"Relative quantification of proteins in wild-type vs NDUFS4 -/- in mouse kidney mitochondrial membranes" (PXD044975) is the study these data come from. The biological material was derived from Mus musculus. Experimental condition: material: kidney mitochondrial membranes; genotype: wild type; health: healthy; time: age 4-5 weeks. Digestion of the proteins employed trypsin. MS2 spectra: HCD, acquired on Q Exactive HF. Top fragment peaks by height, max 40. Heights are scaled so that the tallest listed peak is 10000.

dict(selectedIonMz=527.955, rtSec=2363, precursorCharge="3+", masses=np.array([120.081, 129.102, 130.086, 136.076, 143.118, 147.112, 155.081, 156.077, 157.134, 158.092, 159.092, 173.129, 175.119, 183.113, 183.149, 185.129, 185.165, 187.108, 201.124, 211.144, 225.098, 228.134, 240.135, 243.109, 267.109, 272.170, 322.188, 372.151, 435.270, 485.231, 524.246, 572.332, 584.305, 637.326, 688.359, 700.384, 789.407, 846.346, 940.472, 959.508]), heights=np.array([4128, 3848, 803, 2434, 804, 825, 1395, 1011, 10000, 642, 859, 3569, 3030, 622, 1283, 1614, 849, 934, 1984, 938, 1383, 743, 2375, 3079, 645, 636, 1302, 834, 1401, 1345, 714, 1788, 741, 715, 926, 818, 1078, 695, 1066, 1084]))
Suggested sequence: AISLEKGEGLVLEHS
Reliability: very likely, 90%
PTMs: none; Chemical formula: C69H116N18O24; Monoisotopic mass: 1580.8410 Da; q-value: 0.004; Precursor neutral mass: 1580.843 Da; Cleavage: one end was not made by the enzyme
Assigned peaks: 243.109 is y2 +HS, 372.151 is y3 +E, 485.231 is y4 +L, 584.305 is y5 +V, 940.472 is y9, 185.129 is b2 +AI, 225.098 is y2-H2O, 157.134 is a2